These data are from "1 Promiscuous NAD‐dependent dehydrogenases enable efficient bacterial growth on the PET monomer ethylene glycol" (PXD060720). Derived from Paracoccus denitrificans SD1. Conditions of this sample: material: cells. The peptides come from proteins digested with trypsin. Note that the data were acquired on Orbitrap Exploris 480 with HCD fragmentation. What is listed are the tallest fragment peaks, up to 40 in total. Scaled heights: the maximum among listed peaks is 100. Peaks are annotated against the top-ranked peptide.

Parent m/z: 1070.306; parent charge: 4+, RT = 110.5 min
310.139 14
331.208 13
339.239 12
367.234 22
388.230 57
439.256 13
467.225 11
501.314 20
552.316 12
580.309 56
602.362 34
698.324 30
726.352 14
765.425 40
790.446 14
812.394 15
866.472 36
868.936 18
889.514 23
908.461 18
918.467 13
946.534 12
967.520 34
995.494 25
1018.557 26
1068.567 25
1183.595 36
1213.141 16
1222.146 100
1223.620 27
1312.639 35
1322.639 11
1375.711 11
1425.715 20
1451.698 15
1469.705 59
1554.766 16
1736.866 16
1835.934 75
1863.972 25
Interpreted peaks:
y3	331.208
y4	388.230
y5	501.314
y6	602.362
y7	765.425
y8	866.472
y9	967.520
y10	1068.567
y11	1183.595
y12	1312.639
y13	1425.715
y14	1554.766
y17	1863.972
y23++	1222.146
b6	698.324
b8	908.461
b9	995.494
b12	1322.639
b13	1469.705
b15++	812.394
b16	1736.866
b16++	868.936
b17	1835.934
b17++	918.467
y23-H2O++	1213.141
b13-H2O	1451.698
b13-H2O++	726.352
internal PGIV	367.234
internal PLVE	439.256
internal PPGTN	467.225
internal PPGTNI	580.309
Call: VENAHFPISPETFPGIVPPGTNIPLVELEDTTTYTIGVGR
Estimated confidence: 0.99
Mods: none
Bonds covered: 21 of 39
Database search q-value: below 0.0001
Organism: Paracoccus denitrificans
Order not fixed by the main ion series: V1-F6, P7-I8, P10-T12, P14-G15, P18-I23, P24-V26, V38-R40